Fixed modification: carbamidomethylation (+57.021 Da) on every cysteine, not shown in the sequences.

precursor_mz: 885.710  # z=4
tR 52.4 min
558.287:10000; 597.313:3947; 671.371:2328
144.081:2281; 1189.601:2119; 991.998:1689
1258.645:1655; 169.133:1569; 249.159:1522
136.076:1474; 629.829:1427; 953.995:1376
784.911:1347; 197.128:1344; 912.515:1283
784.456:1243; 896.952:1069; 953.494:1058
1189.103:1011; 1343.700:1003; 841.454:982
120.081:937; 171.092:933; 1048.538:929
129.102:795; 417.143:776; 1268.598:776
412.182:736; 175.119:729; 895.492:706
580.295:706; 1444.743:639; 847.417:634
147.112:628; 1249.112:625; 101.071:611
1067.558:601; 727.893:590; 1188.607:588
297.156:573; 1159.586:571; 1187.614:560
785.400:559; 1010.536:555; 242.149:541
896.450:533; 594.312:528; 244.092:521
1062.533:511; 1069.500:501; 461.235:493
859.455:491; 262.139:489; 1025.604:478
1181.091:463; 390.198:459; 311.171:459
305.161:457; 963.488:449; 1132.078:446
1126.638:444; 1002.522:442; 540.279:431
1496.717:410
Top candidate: VPPPRSPQAQEAPVNIDEGLTGCTIQLLPAQDK, probability 99%
Modifications: only the fixed ones | Elemental formula: C153H251N43O51S | Matched intensity: 58% | Bonds covered: 20 of 32 | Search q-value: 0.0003 | Protein: Microtubule-associated protein 1A (MAP1A, P78559) | Residues: 1064-1096 | Measured neutral mass: 3538.811 Da | Order taken from the database: V1-P2, P3-E11, P13-V14, D17-E18, G22-C23
Peak assignments:
- 101.071: immonium Q
- 129.102: y1-H2O
- 147.112: y1
- 169.133: a2
- 197.128: b2
- 242.149: int(IQ)
- 244.092: int(QD)
- 262.139: y2
- 297.156: int(PQA)
- 311.171: int(PVN)
- 390.198: y3
- 412.182: int(PAQD)
- 461.235: y4
- 540.279: y5-H2O
- 558.287: y5
- 594.312: b11++
- 629.829: b12++
- 671.371: y6
- 727.893: b14++
- 784.456: y7
- 784.911: b15++
- 841.454: b16++
- 895.492: y8-NH3
- 912.515: y8
- 963.488: b18++
- 991.998: b19++
- 1025.604: y9
- 1048.538: b20++
- 1126.638: y10
- 1187.614: b11
- 1249.112: b24-H2O++
- 1258.645: b12
- 1343.700: y12
- 1444.743: y13

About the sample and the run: The sample comes from Homo sapiens. Recorded for this sample: material: right atrium biopsy; clinical group: mitral valve regurgitation; fraction: 8. The protease here was trypsin. Data were collected with HCD fragmentation on Q Exactive.